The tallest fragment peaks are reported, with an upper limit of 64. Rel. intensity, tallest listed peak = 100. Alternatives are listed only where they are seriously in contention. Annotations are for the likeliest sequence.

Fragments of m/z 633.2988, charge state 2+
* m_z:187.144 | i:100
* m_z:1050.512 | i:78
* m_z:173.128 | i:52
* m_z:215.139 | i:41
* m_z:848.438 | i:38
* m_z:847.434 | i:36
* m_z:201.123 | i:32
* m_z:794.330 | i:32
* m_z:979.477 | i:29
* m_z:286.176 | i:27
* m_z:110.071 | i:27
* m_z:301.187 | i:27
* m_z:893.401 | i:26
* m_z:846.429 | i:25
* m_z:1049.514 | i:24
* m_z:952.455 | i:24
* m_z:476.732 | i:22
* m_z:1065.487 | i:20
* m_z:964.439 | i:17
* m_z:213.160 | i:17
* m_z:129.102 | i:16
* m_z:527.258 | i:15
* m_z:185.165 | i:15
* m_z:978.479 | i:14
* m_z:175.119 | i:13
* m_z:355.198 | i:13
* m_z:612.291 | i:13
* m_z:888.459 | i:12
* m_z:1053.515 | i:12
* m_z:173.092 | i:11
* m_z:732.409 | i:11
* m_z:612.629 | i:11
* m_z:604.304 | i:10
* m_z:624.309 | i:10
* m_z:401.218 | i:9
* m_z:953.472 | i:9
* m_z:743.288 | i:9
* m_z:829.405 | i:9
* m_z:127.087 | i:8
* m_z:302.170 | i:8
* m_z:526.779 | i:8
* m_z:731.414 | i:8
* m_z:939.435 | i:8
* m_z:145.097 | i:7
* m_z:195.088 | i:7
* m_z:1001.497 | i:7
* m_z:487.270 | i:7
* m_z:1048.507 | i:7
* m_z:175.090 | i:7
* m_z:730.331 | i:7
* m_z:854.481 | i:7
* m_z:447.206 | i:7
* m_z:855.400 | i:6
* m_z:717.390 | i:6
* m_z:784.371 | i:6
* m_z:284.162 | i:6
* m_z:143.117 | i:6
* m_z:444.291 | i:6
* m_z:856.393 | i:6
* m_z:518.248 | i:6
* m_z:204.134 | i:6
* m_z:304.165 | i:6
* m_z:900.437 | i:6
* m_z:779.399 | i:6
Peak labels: {"173.128": "a2", "201.123": "b2", "794.330": "y6", "286.176": "LTA internal", "301.187": "y3", "893.401": "y7", "1065.487": "y9", "964.439": "y8", "129.102": "y1-18", "355.198": "b4-18", "829.405": "y7-64", "302.170": "b3", "487.270": "y4", "730.331": "y6-64", "447.206": "y7^2", "284.162": "b3-18", "204.134": "y2", "900.437": "y8-64"}
ID: SLTAVC[Carbamidomethyl]M[Oxidation]WPGK (high)
PTMs: carbamidomethylation on C6 and oxidation on M7
Chemical formula: C55H88N14O16S2
Calculated mass: 1264.5944 Da
Precursor error: -9.0 ppm
Explained intensity: 29%
Order not fixed by the main ion series: S1-L2, C6-M7, G10-K11

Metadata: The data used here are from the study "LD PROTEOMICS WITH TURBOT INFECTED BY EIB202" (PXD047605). organism=Scophthalmus maximus. Sample conditions: material: liver lipid droplets; time: 48 hours post-injection; treatment: PBS injection (control). Digestion: trypsin. Peptides were fragmented with HCD and the spectra were recorded on Q Exactive HF.